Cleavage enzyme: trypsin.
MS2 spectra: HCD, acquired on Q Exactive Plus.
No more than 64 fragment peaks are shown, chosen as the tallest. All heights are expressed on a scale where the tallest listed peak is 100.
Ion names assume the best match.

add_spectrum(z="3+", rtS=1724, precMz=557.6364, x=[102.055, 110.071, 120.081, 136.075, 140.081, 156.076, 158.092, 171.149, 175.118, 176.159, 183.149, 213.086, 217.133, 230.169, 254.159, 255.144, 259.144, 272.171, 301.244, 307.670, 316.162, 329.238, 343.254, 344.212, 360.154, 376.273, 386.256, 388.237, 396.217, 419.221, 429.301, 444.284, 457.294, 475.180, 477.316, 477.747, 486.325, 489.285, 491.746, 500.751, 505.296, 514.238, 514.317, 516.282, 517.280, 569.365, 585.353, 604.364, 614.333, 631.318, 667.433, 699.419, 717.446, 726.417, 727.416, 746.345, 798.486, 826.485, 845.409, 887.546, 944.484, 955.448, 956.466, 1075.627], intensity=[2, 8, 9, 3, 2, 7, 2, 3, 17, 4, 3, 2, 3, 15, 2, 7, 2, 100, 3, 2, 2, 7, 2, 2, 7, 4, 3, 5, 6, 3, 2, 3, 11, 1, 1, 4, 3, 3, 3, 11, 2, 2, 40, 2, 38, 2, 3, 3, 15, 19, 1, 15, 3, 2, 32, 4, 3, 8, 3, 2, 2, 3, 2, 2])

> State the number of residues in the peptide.
13 residues in total.

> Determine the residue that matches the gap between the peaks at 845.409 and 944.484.
The residue matching the gap of 99.075 is valine (V), residue mass 99.068.

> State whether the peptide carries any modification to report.
Yes. What should be reported: a TMT 6/10/11-plex tag on the N-terminus.

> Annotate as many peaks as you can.
y1 +R	175.12
y2 +P	272.17
y5 +PFD	631.32
y5++	316.16
y6 +D	746.35
y7 +V	845.41
y8 +V	944.48
b2 +[TMT6plex]-GT	388.24
b3 +E	517.28
b4 +P	614.33
b5 +I	727.42
b6 +V	826.49
y1-NH3	158.09
y2-H2O	254.16
y2-NH3	255.14
a3	489.29
a5	699.42
a6	798.49
int. DP	213.09
int. DPF	360.15
int. DPFD	475.18
Imm-E	102.06
Imm-F	120.08
tag ion	230.17

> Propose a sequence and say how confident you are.
[TMT6plex]-GTEPIVVDPFDPR - firm

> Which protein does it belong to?
E3 ubiquitin-protein ligase CBL (CBL, A0A8V0ZY53), residues 409 to 421.

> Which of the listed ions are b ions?
b2, b3, b4, b5 and b6.